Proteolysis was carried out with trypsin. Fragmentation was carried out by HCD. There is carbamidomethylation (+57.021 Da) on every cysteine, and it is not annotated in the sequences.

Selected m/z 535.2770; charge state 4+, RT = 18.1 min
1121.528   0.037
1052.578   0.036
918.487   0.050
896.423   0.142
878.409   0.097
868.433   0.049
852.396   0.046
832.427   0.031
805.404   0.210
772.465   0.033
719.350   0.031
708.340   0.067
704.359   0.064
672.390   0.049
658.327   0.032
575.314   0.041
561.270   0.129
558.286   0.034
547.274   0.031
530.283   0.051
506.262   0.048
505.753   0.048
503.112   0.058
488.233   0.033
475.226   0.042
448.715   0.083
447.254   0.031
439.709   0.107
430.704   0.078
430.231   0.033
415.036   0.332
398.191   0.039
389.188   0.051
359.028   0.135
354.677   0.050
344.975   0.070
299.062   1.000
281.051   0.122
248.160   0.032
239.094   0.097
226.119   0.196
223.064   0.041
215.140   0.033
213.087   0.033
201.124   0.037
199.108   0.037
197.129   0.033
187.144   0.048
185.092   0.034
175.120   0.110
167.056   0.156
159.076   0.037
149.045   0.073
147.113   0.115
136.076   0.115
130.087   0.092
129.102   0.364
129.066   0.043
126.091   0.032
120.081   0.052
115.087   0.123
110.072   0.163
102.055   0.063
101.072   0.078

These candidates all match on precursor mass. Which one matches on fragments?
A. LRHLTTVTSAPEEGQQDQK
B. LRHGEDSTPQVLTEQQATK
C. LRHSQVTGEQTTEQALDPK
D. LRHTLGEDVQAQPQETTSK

LRHGEDSTPQVLTEQQATK, labeled B. Tally of matched b and y ions: 1 for A, 14 for B, 1 for C and 2 for D.

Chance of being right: 99%
Identified fragments:
m/z 129.102: y1-H2O+
m/z 805.404: y7+
m/z 110.072: imm. H
m/z 896.423: b8+
m/z 561.270: b10++
m/z 147.113: y1+
m/z 439.709: b8-H2O++
m/z 878.409: b8-H2O+
m/z 130.087: y1-NH3+
m/z 448.715: b8++
m/z 101.072: imm. Q
m/z 708.340: b6+
m/z 704.359: y6+
m/z 102.055: imm. E
m/z 389.188: b7-H2O++
m/z 354.677: b6++
m/z 918.487: y8+
m/z 575.314: y5+
m/z 398.191: b7++
m/z 1121.528: b10+
m/z 558.286: y5-NH3+
m/z 430.231: y4-NH3+
m/z 488.233: b9-H2O++
m/z 248.160: y2+
m/z 447.254: y4+